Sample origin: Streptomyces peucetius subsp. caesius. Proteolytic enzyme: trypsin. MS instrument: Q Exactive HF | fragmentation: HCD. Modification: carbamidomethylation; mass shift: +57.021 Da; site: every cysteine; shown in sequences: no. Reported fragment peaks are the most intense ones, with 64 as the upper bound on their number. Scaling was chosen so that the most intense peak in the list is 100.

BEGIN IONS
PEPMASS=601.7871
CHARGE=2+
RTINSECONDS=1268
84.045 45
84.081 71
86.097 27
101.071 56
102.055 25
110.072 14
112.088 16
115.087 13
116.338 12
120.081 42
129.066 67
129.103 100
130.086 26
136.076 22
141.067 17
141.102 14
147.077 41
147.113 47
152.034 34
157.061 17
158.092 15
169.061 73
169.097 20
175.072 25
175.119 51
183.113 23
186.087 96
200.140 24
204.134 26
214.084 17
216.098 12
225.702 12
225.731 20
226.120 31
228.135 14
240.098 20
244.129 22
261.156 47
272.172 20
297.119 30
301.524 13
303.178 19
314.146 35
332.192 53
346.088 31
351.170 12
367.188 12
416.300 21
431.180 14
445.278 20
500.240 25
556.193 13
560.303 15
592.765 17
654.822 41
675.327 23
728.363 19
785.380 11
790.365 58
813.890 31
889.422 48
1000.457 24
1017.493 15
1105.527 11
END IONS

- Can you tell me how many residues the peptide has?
  11 residues long.

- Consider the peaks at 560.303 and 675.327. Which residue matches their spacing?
  The gap amounts to 115.024; the matching residue is aspartate (D) at residue mass 115.027.

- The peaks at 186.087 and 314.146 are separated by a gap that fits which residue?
  The gap comes to 128.059. The residue that fits is glutamine (Q), residue mass 128.059.

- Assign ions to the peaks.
  147.11 y(1) +K; 261.16 y(2) +N; 332.19 y(3) +A; 445.28 y(4) +I; 560.30 y(5) +D; 675.33 y(6) +D; 790.37 y(7) +D; 889.42 y(8) +V; 1017.49 y(9) +Q; 186.09 b(2) +GQ; 314.15 b(3) +Q; 129.10 y(1)-18; 130.09 y(1)-17; 244.13 y(2)-17; 1000.46 y(9)-17; 500.24 y(9)-18^2; 169.06 b(2)-17; 297.12 b(3)-17; 158.09 a(2); 346.09 DDD internal; 84.05 imm. Q-17; 84.08 imm. K-17; 86.10 imm. L/I; 101.07 imm. Q

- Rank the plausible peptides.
  GQQVDDDIANK (very high, 99%)

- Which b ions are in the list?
  b2 and b3.

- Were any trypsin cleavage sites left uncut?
  The peptide contains none.